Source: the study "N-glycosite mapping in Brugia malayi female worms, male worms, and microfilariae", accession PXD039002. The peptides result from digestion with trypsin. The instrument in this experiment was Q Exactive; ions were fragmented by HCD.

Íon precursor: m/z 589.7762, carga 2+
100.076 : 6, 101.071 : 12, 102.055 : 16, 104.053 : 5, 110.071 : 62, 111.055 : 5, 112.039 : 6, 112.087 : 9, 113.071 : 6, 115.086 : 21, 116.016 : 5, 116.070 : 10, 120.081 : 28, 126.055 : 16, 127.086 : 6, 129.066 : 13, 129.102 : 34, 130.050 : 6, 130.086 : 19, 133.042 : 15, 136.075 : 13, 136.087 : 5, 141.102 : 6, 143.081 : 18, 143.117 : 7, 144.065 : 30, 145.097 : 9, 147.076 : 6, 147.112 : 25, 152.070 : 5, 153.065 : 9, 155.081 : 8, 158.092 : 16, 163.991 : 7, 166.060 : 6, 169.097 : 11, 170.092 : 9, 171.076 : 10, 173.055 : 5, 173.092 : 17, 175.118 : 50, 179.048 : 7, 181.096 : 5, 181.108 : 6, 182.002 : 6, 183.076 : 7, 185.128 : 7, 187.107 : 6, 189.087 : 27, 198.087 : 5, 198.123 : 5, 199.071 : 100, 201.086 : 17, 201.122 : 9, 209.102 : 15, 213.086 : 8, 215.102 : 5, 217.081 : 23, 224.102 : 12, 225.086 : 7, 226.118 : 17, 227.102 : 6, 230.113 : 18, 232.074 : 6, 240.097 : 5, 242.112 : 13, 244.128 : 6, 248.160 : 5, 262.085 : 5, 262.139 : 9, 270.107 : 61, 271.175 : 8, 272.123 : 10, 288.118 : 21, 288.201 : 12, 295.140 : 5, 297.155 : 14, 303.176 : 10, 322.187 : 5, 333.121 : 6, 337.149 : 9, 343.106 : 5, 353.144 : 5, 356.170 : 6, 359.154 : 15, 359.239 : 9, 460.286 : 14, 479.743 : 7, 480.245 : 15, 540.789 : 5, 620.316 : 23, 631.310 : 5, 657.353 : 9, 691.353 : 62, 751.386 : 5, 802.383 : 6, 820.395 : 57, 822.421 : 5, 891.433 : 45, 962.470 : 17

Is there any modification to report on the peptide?
Yes, it bears carbamidomethylation on C7.

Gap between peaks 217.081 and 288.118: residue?
The gap is 71.037, which matches alanine (A), residue mass 71.037.

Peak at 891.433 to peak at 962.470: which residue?
Peak-to-peak difference 71.037; matches alanine (A), residue mass 71.037.

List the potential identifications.
DTAAEAC[+57.0215]TAIR
Probability correct: 99%

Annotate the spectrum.
- y1, 175.118
- y2, 288.201
- y3, 359.239
- y4, 460.286
- y5, 620.316
- y6, 691.353
- y7, 820.395
- y8, 891.433
- y9, 962.470
- b2, 217.081
- b3, 288.118
- b4, 359.154
- y1-NH3, 158.092
- y2-NH3, 271.175
- y7-H2O, 802.383
- b2-H2O, 199.071
- b3-H2O, 270.107
- a2, 189.087
- int AA-CO, 115.086
- int AA, 143.081
- int TA-CO, 145.097
- int TA-H2O, 155.081
- int TA, 173.092
- int AE-H2O, 183.076
- int AI, 185.128
- int AE, 201.086
- int TAA-H2O, 226.118
- int AC[+57.0215], 232.074
- int TAA, 244.128
- int C[+57.0215]T, 262.085
- int AAE, 272.123
- int AC[+57.0215]T, 333.121
- E immonium, 102.055
- R-NH3 immonium, 112.087
- C(cam) immonium, 133.042

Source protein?
BMA-SELD-1, isoform c (bma-seld-1, A0A0K0JNN8), residues 139 to 149.

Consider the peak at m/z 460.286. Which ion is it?
m/z 460.286 = y4; the last 4 residues (TAIR), charge 1+.